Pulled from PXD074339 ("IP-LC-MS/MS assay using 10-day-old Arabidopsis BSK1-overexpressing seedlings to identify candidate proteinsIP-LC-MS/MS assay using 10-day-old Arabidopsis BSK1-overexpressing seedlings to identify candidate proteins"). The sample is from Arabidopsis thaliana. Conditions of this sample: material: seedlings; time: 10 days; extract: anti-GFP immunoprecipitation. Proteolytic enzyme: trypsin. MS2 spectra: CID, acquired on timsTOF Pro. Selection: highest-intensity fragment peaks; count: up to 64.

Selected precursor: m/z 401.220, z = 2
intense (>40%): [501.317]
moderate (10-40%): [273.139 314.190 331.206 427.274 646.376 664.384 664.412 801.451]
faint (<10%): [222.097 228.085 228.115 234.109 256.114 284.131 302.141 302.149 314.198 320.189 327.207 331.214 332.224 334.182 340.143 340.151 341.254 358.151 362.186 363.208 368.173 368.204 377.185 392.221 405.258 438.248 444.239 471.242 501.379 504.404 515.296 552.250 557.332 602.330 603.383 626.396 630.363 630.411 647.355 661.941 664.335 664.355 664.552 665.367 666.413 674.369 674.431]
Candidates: {"HYGLVGR": 0.90}
PTMs: none
Molecular formula: C36H56N12O9
Intensity explained: 44%
Bonds covered: 4 of 6
Residues whose order the peaks leave open: V5-R7
Fragment matches:
y5: 501.317
y6: 664.384
a2: 273.139
y3: 331.206
y4-NH3: 427.274
b4: 471.242
b3: 358.151
precursor-H2O++: 392.221
b3-H2O: 340.143
y6-NH3: 647.355
internal GLVG: 327.207